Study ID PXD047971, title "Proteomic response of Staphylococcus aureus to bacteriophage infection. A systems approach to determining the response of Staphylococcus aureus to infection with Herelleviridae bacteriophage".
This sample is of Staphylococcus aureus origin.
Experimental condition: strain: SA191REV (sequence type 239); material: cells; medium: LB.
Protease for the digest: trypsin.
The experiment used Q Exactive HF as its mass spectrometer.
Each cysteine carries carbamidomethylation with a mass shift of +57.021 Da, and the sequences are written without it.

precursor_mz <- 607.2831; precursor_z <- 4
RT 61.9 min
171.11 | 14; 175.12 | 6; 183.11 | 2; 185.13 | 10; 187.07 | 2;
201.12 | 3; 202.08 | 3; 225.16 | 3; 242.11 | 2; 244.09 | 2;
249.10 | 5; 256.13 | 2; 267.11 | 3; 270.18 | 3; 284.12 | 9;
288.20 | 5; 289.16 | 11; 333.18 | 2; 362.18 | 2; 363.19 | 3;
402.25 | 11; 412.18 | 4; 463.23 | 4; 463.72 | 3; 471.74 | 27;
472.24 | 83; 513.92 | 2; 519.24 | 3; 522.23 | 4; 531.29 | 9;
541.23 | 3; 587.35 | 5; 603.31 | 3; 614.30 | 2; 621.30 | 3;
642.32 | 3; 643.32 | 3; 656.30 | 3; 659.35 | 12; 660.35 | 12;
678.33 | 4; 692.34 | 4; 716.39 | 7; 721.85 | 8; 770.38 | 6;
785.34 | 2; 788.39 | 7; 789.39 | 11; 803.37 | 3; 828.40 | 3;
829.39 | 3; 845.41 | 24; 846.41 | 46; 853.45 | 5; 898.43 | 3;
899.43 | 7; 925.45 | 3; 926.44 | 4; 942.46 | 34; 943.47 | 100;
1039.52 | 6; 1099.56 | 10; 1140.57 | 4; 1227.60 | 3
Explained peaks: 333.18 y3, 519.24 y5, 656.30 y6, 785.34 y7, 898.43 y8, 201.12 a2
Proposed peptides:
  LDDQATAYEHGDIVIEHADGEK | 60%
Precursor neutral mass: 2425.103 Da
Likely interfering peptide: IGVPGEQELGGR (2+), giving 171.11 b2, 175.12 y1, 270.18 b3, 289.16 y3, 402.25 y4, 531.29 y5, 659.35 y6, 788.39 y7, 845.41 y8, 942.46 y9